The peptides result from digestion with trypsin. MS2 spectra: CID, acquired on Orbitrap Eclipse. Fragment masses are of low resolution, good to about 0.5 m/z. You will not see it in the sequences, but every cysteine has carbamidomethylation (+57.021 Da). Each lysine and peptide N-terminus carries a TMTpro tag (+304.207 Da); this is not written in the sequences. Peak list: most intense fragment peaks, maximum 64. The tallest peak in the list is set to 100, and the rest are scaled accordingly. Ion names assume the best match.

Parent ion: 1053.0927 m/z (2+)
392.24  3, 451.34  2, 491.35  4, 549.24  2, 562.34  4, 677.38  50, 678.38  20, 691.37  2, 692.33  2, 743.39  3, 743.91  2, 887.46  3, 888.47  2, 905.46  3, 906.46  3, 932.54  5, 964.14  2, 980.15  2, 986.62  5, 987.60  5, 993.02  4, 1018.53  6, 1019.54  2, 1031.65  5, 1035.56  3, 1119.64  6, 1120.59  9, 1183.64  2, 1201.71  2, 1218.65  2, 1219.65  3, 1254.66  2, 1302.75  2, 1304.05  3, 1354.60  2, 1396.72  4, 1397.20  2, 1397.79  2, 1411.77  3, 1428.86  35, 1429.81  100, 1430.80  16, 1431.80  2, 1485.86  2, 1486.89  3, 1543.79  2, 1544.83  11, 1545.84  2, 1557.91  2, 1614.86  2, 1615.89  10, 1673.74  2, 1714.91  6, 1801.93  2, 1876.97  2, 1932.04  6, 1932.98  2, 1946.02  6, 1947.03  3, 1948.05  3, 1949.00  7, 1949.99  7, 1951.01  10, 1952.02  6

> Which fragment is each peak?
- y5, 549.24
- y7 +AA, 691.37
- y9 +TL, 905.46
- y10 +L, 1018.53
- y11 +T, 1119.64
- y12 +V, 1218.65
- y14 +PL, 1428.86
- y15 +D, 1543.79
- y16 +A, 1614.86
- b1 +S, 392.24
- b2 +V, 491.35
- b3 +A, 562.34
- b4 +D, 677.38
- b7 +PLV, 986.62
- b12, 1485.86
- b15 +ASA, 1714.91
- y12-NH3, 1201.71
- y14-NH3, 1411.77
- a14, 1615.89
- b4 isotope, 678.38
- y10 isotope, 1019.54

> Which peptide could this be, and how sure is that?
SVADPLVTLTLAASATDR
P(correct): 99%

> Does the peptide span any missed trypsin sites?
It has none.

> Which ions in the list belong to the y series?
y5, y7, y9, y10, y11, y12, y14, y15 and y16.